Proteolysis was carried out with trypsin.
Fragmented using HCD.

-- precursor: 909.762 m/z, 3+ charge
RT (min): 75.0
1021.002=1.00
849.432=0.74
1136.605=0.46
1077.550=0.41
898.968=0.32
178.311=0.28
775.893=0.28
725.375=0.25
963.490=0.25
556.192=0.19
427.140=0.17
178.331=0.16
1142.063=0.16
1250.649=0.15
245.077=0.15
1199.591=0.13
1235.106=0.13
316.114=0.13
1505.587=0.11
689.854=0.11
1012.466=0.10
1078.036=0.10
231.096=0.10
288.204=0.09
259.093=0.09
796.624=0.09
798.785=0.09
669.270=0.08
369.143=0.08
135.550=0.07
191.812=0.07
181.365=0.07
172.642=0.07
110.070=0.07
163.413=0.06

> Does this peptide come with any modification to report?
None.

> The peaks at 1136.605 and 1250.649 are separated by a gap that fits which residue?
Difference 114.044, in line with asparagine (N) (residue mass 114.043).

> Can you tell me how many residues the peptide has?
Residues: 24.

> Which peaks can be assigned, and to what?
Imm-H (110.070) | a2 (231.096) | int. DE (245.077) | b2 (259.093) | y2 (288.204) | int. EAD (316.114) | b4-H2O (427.140) | b5-H2O (556.192) | b6-H2O (669.270) | y12^2 (689.854) | y13^2 (725.375) | y14^2 (775.893) | y15^2 (849.432) | y16^2 (898.968) | y17^2 (963.490) | y18^2 (1021.002) | y19^2 (1077.550) | y10 (1136.605) | y20^2 (1142.063) | y21^2 (1199.591) | y22^2 (1235.106) | y11 (1250.649)

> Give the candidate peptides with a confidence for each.
EEADEIDEVFTAQNPHEALTAELR (high)

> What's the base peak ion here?
m/z 1021.002: y18^2, the last 18 residues (DEVFTAQNPHEALTAELR), charge 2+.